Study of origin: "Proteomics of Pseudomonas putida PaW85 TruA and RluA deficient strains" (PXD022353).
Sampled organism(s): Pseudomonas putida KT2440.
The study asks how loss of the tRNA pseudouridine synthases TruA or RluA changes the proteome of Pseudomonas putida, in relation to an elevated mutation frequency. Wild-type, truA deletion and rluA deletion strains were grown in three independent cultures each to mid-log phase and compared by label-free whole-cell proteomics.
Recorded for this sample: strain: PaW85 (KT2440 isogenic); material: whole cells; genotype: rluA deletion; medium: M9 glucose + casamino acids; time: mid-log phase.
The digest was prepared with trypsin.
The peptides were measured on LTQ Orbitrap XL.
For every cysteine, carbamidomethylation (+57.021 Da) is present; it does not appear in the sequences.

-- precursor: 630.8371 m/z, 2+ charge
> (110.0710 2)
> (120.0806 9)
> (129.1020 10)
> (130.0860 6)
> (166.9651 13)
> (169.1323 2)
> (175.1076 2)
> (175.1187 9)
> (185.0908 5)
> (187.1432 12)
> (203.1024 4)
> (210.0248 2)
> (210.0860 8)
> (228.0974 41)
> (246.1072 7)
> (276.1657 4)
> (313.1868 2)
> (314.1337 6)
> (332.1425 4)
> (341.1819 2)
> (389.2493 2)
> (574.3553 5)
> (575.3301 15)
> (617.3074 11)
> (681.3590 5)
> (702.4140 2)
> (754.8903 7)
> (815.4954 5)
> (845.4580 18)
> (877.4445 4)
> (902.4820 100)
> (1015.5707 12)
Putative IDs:
#1 GSTIGGNVWLTR: 0.99
Calculated mass: 1259.6622 Da; Mass error: -2.1 ppm; Explained intensity: 62%; Backbone bonds with an ion: 7 of 11; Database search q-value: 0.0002; From protein: serine O-acetyltransferase (PP_0228, Q88RA5); Location: 278-289; Species: Pseudomonas putida
Peak identities:
902.48 y8
228.10 b3-H2O
845.46 y7
575.33 y4
1015.57 y9
175.12 y1
246.11 b3
276.17 y2
389.25 y3
341.18 b4-H2O
Likely interfering peptide: TTELLQGIGTVK (2+), giving b2 203.10, b3 332.14, y6 574.36, y7 702.41, y8 815.50